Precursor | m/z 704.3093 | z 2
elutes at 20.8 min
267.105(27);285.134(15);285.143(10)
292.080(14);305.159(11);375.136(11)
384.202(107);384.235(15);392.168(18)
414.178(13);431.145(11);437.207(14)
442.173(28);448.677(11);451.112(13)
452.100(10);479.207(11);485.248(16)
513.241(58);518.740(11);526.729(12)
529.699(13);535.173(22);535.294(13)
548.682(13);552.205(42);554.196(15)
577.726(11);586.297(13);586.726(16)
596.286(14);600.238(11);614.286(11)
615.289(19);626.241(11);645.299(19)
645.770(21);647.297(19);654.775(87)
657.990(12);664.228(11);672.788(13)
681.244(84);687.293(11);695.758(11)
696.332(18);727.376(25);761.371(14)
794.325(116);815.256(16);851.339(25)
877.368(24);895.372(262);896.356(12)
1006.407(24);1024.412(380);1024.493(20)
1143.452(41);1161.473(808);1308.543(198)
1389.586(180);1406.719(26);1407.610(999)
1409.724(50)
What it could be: {"VFHETLEC(+57.02)C(+57.02)GR": 0.99}
Modified residues: carbamidomethylation on C8 and carbamidomethylation on C9
Elemental formula: C58H90N18O19S2
Calculated monoisotopic mass: 1406.6071 Da
Measured neutral mass: 1406.604 Da
Order not fixed by the main ion series: C9-R11
Assignments:
392.168 y3
552.205 y4
681.244 y5
794.325 y6
895.372 y7
1024.412 y8
1161.473 y9
1308.543 y10
654.775 y10++
384.202 b3
513.241 b4
614.286 b5
727.376 b6
535.173 y4-NH3
877.368 y7-H2O
1006.407 y8-H2O
1143.452 y9-H2O
645.770 y10-H2O++
596.286 b5-H2O
485.248 a4
586.297 a5
1407.610 prec
267.105 internal HE
285.134 internal FH
414.178 internal FHE

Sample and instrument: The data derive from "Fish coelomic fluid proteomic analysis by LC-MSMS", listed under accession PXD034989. Proteins were cut into peptides with trypsin. These spectra were measured on timsTOF Pro.